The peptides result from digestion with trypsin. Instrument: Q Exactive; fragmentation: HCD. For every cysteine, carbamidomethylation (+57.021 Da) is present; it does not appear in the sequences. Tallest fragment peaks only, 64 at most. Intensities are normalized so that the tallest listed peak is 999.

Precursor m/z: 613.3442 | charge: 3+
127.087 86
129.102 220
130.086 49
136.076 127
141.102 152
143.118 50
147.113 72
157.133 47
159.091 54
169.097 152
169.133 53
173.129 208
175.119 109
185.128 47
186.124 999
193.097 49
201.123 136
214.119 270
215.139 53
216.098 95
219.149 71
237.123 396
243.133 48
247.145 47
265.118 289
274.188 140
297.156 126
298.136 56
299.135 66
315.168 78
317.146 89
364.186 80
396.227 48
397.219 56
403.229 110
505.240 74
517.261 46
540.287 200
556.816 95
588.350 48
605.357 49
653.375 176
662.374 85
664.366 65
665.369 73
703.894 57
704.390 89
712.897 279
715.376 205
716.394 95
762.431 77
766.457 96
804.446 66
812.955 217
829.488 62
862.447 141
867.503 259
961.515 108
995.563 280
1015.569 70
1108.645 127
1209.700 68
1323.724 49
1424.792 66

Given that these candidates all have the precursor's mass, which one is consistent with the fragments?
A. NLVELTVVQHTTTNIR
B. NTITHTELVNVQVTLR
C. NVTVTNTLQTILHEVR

Candidate C. Matched b and y ions: 1 for A, 3 for B and 19 for C.

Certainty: 0.99
Fragment assignments: 173.129 VT-CO internal, 175.119 y1, 186.124 a2, 201.123 VT internal, 214.119 b2, 215.139 TL internal, 216.098 TN internal, 274.188 y2, 297.156 b3-H2O, 298.136 b3-NH3, 299.135 TNT-H2O internal, 315.168 b3, 317.146 TNT internal, 396.227 b4-H2O, 403.229 y3, 540.287 y4, 605.357 y10^2+, 653.375 y5, 662.374 y11^2+, 703.894 y12-H2O^2+, 704.390 y12-NH3^2+, 712.897 y12^2+, 762.431 y13^2+, 766.457 y6, 804.446 y14-NH3^2+, 812.955 y14^2+, 867.503 y7, 995.563 y8, 1108.645 y9, 1209.700 y10, 1323.724 y11, 1424.792 y12
Looks chimeric with: TYVFPIWDGK/2 at m/z 613.32, with 147.113 y1, 265.118 b2, 364.186 b3, 505.240 y4, 715.376 y6, 862.447 y7, 961.515 y8